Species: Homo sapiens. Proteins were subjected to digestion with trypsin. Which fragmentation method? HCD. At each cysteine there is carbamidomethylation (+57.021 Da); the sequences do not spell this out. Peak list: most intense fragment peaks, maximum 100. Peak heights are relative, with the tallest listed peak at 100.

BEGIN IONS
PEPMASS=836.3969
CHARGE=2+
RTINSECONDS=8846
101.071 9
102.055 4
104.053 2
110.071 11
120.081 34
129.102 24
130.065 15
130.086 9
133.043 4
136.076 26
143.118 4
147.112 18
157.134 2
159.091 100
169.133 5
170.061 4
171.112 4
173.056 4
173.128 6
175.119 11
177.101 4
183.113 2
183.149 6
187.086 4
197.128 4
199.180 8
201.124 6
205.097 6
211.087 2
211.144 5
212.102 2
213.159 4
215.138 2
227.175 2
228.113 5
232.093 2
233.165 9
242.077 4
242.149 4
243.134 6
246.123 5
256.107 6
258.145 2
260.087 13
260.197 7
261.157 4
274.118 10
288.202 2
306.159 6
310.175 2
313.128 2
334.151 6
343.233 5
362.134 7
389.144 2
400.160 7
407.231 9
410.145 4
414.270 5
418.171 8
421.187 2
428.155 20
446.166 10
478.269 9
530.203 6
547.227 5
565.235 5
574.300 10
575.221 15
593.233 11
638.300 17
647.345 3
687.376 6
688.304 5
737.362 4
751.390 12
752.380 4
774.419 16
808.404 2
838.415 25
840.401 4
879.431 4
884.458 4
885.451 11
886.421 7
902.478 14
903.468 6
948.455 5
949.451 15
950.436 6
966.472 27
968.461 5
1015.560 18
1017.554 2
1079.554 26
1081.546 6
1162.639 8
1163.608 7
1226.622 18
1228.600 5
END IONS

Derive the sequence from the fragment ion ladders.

A precursor at m/z 836.3969 with charge 2+ means a neutral mass of 1670.779 Da.

Starting from water plus a proton (19.018), the y series reads from the C-terminus:
y1 147.112: +128.094 = K
y2 260.197: +113.085 = L/I
y3 407.231: +147.034 = M(+15.99)
y4 478.269: +71.038 = A
y5 638.300: +160.031 = C(+57.02)
y6 751.390: +113.090 = L/I
y7 838.415: +87.025 = S
y8 966.472: +128.057 = Q
y9 1079.554: +113.082 = L/I
y10 1226.622: +147.068 = F
Mass difference, last y ion to MH+: 445.16 = a gap, not read here

b fragments, read from the N-terminus, starting with one proton (1.007):
b2 173.056: +172.049 = a gap that could be D + G
b3 260.087: +87.031 = S
b4 446.166: +186.079 = W
b5 593.233: +147.067 = F

Result: [172.049 Da]SWFLQSLCAM[Oxidation]LK, incomplete where a mass is shown. Mass does not tell L from I, so L stands for either.

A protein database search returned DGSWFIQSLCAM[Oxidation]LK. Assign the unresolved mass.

DG weighs 172.048, for the gap of 172.049.
Whole peptide: calculated 1670.780 Da, measured 1670.779.

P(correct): 99%
Marked peaks:
mz,ion
147.112,y1+ +K
260.197,y2+ +L
407.231,y3+ +M[Oxidation]
478.269,y4+ +A
638.300,y5+ +C
751.390,y6+ +L
838.415,y7+ +S
966.472,y8+ +Q
1079.554,y9+ +I
1226.622,y10+ +F
173.056,b2+ +DG
260.087,b3+ +S
446.166,b4+ +W
593.233,b5+ +F
129.102,y1-H2O+
130.086,y1-NH3+
343.233,y3-CH4SO+
414.270,y4-CH4SO+
574.300,y5-CH4SO+
774.419,y7-CH4SO+
902.478,y8-CH4SO+
948.455,y8-H2O+
949.451,y8-NH3+
1015.560,y9-CH4SO+
242.077,b3-H2O+
428.155,b4-H2O+
575.221,b5-H2O+
688.304,b6-H2O+
232.093,a3+
418.171,a4+
565.235,a5+
173.128,int. SL-CO
183.113,int. SL-H2O
201.124,int. SL
233.165,int. FI-CO
242.149,int. IQ
246.123,int. SW-CO
256.107,int. SW-H2O
261.157,int. FI
274.118,int. SW
306.159,int. WF-CO
334.151,int. WF
421.187,int. SWF
101.071,immonium Q
104.053,immonium M
120.081,immonium F
133.043,immonium C(cam)
159.091,immonium W